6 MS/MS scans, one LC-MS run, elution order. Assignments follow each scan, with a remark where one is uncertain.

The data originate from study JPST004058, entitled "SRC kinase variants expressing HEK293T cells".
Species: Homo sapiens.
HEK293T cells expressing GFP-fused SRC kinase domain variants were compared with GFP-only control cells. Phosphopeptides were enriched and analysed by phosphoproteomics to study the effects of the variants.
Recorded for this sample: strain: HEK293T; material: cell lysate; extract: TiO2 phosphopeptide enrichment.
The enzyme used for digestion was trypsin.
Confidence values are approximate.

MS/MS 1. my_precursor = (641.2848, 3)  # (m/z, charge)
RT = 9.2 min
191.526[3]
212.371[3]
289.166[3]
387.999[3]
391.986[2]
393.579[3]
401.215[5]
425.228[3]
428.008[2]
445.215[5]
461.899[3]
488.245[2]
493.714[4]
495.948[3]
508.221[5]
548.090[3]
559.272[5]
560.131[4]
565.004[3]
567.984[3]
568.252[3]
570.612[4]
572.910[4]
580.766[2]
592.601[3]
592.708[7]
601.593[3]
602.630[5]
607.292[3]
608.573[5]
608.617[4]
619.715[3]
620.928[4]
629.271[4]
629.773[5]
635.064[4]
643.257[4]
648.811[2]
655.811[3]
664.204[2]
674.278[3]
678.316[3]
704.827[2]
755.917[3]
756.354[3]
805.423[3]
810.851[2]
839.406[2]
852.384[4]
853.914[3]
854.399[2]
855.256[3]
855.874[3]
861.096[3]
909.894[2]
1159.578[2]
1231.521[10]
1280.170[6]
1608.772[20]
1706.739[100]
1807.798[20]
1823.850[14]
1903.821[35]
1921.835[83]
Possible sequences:
1. NTPSQHSHSIQHS[+79.9663]PER (0.50)
2. NTPSQHSHS[+79.9663]IQHSPER (0.25)
3. NTPSQHS[+79.9663]HSIQHSPER (0.10)
Peak assignments (first sequence): 401.215 -> y3, 629.271 -> y10²⁺, 1706.739 -> y14, 1807.798 -> y15, 607.292 -> y5-H3PO4, 508.221 -> y8-H2O²⁺, 1159.578 -> y10-H3PO4, 648.811 -> y11-H3PO4²⁺, 756.354 -> y13-H3PO4²⁺, 1608.772 -> y14-H3PO4, 608.617 -> precursor-H3PO4³⁺, 1921.835 -> precursor, 629.773 -> y10²⁺+i

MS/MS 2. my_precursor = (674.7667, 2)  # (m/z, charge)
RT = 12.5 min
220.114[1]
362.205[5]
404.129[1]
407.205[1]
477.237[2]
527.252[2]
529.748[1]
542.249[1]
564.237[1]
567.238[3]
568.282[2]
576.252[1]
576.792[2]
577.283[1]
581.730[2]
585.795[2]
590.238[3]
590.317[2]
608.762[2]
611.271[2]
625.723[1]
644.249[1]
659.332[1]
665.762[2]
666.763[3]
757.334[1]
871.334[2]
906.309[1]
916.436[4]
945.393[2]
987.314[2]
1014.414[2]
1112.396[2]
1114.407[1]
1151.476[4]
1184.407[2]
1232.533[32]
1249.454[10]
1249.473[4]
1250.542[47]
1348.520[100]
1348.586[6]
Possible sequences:
1. VHS[+79.9663]TSS[+79.9663]LDSQK (0.60)
2. VHS[+79.9663]TS[+79.9663]SLDSQK (0.30)
3. anything else (0.10)
Peak assignments (first sequence): 362.205 -> y3, 477.237 -> y4, 590.317 -> y5, 945.393 -> y8, 1112.396 -> y9, 1249.454 -> y10, 404.129 -> b3, 987.314 -> b8, 659.332 -> y6-H3PO4, 1014.414 -> y9-H3PO4, 1151.476 -> y10-H3PO4, 407.205 -> b4-H3PO4, 1184.407 -> b10-H2O, 665.762 -> precursor-H2O²⁺, 1348.520 -> precursor

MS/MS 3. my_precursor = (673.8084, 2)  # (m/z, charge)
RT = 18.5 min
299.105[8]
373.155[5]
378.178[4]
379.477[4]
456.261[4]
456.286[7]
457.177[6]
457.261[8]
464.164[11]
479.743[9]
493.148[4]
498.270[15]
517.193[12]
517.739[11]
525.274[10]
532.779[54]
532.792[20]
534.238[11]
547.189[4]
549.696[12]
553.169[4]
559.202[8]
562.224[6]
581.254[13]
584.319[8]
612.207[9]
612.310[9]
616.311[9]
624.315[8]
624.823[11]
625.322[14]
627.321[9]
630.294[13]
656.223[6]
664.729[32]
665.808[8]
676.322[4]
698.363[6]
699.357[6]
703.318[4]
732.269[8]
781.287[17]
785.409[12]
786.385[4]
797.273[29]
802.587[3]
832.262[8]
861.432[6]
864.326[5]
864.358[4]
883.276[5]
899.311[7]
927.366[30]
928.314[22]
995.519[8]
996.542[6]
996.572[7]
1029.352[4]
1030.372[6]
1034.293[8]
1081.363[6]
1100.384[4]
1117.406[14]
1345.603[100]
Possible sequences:
1. SPS[+79.9663]PISNQPSPR (0.95)
2. S[+79.9663]PSPISNQPSPR (0.05)
Elemental formula: C53H88N17O22P
Stretches of unproven order: P2-S3, P4-I5, P9-R12
Peak assignments (first sequence): 456.261 -> y4, 584.319 -> y5, 698.363 -> y6, 995.519 -> y9, 498.270 -> y9²⁺, 630.294 -> y11²⁺, 562.224 -> b5, 532.779 -> y10-H3PO4²⁺, 534.238 -> a5, 624.823 -> precursor-H3PO4²⁺, 625.322 -> precursor-H3PO4²⁺+i

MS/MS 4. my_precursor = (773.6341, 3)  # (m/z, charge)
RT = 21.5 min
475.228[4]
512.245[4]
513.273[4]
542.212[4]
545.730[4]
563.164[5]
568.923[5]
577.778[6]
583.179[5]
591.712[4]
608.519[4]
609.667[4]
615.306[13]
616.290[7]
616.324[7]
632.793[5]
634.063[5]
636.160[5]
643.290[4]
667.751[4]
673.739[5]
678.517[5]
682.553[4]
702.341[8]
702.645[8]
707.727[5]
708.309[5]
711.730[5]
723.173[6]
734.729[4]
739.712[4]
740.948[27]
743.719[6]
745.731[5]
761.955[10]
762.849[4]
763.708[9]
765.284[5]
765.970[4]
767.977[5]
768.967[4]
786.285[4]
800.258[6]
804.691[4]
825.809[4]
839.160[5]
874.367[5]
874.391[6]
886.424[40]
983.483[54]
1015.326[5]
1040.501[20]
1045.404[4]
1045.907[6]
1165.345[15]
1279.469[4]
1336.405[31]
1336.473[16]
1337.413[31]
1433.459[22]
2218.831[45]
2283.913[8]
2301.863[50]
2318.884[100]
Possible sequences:
1. TEARS[+79.9663]S[+79.9663]DEENGPPSSPDLDR (0.45)
2. T[+79.9663]EARSS[+79.9663]DEENGPPSSPDLDR (0.25)
3. T[+79.9663]EARS[+79.9663]SDEENGPPSSPDLDR (0.20)
Peak assignments (first sequence): 615.306 -> y5, 702.341 -> y6, 886.424 -> y8, 983.483 -> y9, 1040.501 -> y10, 577.778 -> y11²⁺, 1165.345 -> b9, 583.179 -> b9²⁺, 1336.405 -> b11, 1433.459 -> b12, 512.245 -> y10-NH3²⁺, 800.258 -> b14-H2O²⁺, 2318.884 -> precursor, 1337.413 -> b11+i

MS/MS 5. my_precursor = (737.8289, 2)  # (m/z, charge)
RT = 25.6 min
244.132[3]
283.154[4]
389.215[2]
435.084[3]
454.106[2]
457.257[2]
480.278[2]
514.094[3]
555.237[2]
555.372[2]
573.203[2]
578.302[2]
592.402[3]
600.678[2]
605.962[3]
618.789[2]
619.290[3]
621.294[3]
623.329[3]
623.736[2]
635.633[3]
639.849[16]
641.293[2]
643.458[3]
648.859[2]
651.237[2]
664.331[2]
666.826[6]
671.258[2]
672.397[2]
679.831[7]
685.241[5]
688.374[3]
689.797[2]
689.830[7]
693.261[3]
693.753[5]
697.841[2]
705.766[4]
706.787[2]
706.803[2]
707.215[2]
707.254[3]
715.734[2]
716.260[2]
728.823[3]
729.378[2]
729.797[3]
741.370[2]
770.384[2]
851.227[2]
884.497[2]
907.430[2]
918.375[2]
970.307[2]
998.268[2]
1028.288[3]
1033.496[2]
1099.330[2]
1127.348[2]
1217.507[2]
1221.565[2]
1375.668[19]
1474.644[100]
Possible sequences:
1. RTS[+79.9663]S[+79.9663]EQAVALPR (0.40)
2. RT[+79.9663]SS[+79.9663]EQAVALPR (0.10)
3. RT[+79.9663]S[+79.9663]SEQAVALPR (0.05)
4. anything else (0.45)
Peak assignments (first sequence): 555.372 -> y5, 1217.507 -> y10, 728.823 -> precursor-H2O²⁺, 1474.644 -> precursor

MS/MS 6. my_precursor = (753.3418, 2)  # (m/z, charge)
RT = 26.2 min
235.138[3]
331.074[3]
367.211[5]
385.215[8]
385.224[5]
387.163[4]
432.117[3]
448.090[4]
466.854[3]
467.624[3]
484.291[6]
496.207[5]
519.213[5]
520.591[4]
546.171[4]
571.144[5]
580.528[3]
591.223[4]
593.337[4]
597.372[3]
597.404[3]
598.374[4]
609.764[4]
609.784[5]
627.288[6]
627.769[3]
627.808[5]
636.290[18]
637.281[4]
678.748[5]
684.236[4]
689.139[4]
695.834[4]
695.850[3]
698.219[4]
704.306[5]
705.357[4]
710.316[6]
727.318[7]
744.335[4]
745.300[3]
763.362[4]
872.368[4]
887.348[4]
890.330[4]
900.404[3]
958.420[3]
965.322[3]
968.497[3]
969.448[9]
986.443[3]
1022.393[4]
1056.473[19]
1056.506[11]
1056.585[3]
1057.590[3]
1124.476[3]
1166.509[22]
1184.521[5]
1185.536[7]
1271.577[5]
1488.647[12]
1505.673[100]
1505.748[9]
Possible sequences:
1. SFSQSY[+79.9663]ELVTHK (0.99)
Elemental formula: C64H97N16O24P
Stretches of unproven order: S1-F2, Y6-E7, T10-K12
Peak assignments: 385.215 -> y3, 484.291 -> y4, 597.372 -> y5, 969.448 -> y7, 1056.473 -> y8, 1184.521 -> y9, 1271.577 -> y10, 636.290 -> y10²⁺, 1022.393 -> b8, 367.211 -> y3-H2O, 1166.509 -> y9-H2O, 627.288 -> y10-H2O²⁺, 627.769 -> y10-NH3²⁺, 519.213 -> b5-H2O, 744.335 -> precursor-H2O²⁺, 1505.673 -> precursor